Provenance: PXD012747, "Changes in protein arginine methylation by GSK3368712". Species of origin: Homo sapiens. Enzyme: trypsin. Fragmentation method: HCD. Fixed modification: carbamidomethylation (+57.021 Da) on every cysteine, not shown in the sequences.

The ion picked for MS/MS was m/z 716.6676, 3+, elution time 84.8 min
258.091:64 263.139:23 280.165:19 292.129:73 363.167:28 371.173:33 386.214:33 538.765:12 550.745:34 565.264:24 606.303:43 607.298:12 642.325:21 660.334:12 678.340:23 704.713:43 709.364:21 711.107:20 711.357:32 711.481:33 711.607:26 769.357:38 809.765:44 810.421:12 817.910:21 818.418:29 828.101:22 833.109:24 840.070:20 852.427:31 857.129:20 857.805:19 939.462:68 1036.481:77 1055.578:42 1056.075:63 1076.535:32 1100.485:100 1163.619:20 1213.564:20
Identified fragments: y3 386.21, y5 606.30, y6 769.36, y9 1100.49, y9++ 550.75, y10 1213.56, y10++ 607.30, b5 565.26, b6 678.34, y9-CH4SO 1036.48, b6-H2O 660.33, internal-YQA 363.17, internal-LPC 371.17
Likeliest peptide: TTYQALPCLPSM[Oxidation]YGYPNR
Certainty: good
Could also be: none in contention
Modified residues: oxidation on M12 | Chemical formula: C95H142N24O29S2 | Calculated monoisotopic mass: 2146.9816 Da | Share of listed intensity explained: 36% | Backbone bonds with an ion: 7 of 17 | Taxon: Homo sapiens | Stretches of unproven order: T1-A5, P7-C8, P10-M12, G14-Y15, P16-R18